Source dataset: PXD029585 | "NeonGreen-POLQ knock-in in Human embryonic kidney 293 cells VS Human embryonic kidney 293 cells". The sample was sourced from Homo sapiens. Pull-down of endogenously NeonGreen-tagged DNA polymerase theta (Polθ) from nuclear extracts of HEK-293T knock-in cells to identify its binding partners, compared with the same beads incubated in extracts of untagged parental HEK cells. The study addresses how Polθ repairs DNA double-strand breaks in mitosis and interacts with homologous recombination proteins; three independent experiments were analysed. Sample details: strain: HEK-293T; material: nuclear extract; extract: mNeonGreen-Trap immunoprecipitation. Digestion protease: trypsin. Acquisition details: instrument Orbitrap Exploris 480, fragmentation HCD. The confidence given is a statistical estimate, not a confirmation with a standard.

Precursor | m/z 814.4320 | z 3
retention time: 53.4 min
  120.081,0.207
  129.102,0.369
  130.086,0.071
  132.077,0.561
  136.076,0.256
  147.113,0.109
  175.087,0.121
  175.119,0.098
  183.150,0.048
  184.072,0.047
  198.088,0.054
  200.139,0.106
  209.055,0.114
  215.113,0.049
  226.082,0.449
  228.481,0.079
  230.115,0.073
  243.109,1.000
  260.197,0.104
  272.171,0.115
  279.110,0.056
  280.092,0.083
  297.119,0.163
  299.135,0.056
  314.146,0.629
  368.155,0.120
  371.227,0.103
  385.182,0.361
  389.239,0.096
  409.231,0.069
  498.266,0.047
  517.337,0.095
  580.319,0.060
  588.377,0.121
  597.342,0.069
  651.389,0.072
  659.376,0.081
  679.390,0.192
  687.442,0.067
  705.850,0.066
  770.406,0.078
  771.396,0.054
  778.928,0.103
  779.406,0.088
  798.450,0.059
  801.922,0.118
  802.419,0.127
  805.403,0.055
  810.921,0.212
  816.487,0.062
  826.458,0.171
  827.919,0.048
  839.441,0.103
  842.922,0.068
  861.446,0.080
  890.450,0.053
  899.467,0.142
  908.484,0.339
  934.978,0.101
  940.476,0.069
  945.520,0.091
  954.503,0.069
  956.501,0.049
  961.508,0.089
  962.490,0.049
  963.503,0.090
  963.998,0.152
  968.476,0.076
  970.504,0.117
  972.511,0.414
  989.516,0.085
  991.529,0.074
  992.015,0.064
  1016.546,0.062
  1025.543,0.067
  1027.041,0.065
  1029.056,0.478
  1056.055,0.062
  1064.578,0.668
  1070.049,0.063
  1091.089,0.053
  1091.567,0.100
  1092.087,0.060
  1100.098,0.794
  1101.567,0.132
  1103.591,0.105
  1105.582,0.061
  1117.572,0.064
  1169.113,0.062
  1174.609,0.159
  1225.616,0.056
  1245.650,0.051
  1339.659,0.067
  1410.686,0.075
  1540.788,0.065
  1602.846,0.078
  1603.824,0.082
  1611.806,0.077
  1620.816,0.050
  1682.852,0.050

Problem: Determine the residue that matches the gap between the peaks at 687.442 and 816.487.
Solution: Gap: 129.045 | Match: glutamate (E) | Residue mass: 129.043

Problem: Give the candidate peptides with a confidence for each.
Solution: NQAAIQGRPPYAASAEEVAKELK
Assignment confidence: 99%
Lower-ranked matches: none in contention

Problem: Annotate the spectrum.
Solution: 129.102 y1-H2O; 130.086 y1-NH3; 136.076 imm Y; 147.113 y1; 200.139 int. AK; 215.113 a2; 226.082 b2-NH3; 230.115 int. AAS; 243.109 b2; 260.197 y2; 297.119 b3-NH3; 314.146 b3; 368.155 b4-NH3; 371.227 y3-H2O; 385.182 b4; 389.239 y3; 498.266 b5; 517.337 y4; 588.377 y5; 687.442 y6; 801.922 y15++; 802.419 y15++ iso1; 816.487 y7; 839.441 b8; 899.467 y17-H2O++; 908.484 y17++; 945.520 y8; 963.503 y18-H2O++; 963.998 y18-NH3++; 972.511 y18++; 1016.546 y9; 1027.041 b20++; 1029.056 y19++; 1056.055 y20-NH3++; 1064.578 y20++; 1091.089 y21-H2O++; 1091.567 b21++; 1100.098 y21++; 1103.591 y10; 1174.609 y11; 1245.650 y12; 1602.846 y15

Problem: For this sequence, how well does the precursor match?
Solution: theoretical_mz=814.4310; error=+1.3 ppm.

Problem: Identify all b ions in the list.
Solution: b2, b3, b4, b5, b8, b20 and b21.

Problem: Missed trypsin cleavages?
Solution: Yes, 1; the enzyme did not cut after K20.

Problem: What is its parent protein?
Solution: Constitutive coactivator of PPAR-gamma-like protein 1 (FAM120A, Q9NZB2), residues 1010 to 1032.